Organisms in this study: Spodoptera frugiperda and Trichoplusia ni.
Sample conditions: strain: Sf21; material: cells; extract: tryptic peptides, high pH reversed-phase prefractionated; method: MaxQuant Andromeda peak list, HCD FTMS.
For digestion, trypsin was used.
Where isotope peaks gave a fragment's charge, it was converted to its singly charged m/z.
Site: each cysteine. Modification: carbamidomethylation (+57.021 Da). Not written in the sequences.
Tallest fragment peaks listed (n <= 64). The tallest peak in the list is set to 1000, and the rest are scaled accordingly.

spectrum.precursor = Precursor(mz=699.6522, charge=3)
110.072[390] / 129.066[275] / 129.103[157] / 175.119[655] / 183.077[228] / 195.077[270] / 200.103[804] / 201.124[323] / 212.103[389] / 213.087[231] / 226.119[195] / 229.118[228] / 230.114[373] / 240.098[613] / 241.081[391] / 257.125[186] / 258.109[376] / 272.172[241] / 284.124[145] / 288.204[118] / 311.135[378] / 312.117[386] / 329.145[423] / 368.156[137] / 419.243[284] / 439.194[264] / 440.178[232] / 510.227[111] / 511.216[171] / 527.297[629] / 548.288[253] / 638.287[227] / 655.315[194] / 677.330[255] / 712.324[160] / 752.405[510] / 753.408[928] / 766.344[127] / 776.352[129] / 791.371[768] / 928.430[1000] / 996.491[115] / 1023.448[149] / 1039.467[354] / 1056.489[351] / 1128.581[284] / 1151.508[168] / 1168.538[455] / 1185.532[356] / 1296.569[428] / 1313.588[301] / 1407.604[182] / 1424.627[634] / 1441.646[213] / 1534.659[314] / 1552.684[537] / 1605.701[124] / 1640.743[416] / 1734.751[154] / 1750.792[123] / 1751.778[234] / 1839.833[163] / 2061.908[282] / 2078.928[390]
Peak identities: y1 175.119 | y2 288.204 | y3 419.243 | y4 548.288 | y5 677.330 | y6 791.371 | y7 928.430 | y8 1056.489 | y9 1185.532 | y10 1313.588 | y11 1441.646 | y13 1640.743 | y15 1839.833 | b2 258.109 | b3 329.145 | y8-NH3 1039.467 | y10-NH3 1296.569 | y11-NH3 1424.627 | y11-H2O 2+ 712.324 | y12-NH3 1552.684 | y12-H2O 2+ 776.352 | y14-H2O 1750.792 | y14-NH3 1751.778 | b2-H2O 240.098 | b2-NH3 241.081 | b3-H2O 311.135 | b3-NH3 312.117 | b4-H2O 439.194 | b4-NH3 440.178 | b5-H2O 510.227 | b5-NH3 511.216 | b6-H2O 638.287 | b7-H2O 766.344 | b9-H2O 1023.448 | b10-H2O 1151.508 | a2 230.114 | AQ internal 200.103 | QQ internal 257.125 | imm. H 110.072
Top hit: QEAQAQQQEQHNEEMIR
Match probability: 0.99
PTMs: none | Share of listed intensity explained: 65% | Source protein: SFRICE_008850 (SFRICE_008850, A0A2H1V541) | Location: 1742-1758 | Precursor neutral mass: 2095.935 Da | Residues whose order the peaks leave open: Q1-E2, A5-Q6